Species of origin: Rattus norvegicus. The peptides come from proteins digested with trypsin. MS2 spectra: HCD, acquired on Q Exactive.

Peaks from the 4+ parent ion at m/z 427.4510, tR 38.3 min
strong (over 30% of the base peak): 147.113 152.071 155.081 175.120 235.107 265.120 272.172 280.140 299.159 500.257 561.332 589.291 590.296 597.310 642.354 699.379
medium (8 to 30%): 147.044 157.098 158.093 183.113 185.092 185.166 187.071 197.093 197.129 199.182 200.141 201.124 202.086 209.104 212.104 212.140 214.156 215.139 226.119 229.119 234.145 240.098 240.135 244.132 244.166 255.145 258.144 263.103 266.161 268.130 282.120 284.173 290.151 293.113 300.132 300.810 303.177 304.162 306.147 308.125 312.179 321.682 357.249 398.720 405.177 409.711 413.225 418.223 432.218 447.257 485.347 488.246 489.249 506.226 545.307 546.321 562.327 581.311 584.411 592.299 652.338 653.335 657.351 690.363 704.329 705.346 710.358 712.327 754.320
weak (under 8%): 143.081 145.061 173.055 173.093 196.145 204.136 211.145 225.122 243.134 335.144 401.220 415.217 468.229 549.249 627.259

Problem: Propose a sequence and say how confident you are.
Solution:
- M[+15.9949]KEYGEQIDPSTHR - 0.99

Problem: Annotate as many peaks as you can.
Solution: 175.120 is y1; 597.310 is y5; 500.257 is y4; 299.159 is y5++; 413.225 is y3; 312.179 is y2; 712.327 is y6; 754.320 is b6; 158.093 is y1-NH3; 405.177 is b3; 212.140 is b2-CH4SO; 290.151 is y5-H2O++; 468.229 is y8-H2O++

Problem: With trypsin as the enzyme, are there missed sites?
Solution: Number missed: 1, directly after K2.

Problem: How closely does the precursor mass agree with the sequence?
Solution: With a calculated m/z of 427.4505, the error comes to +1.1 ppm.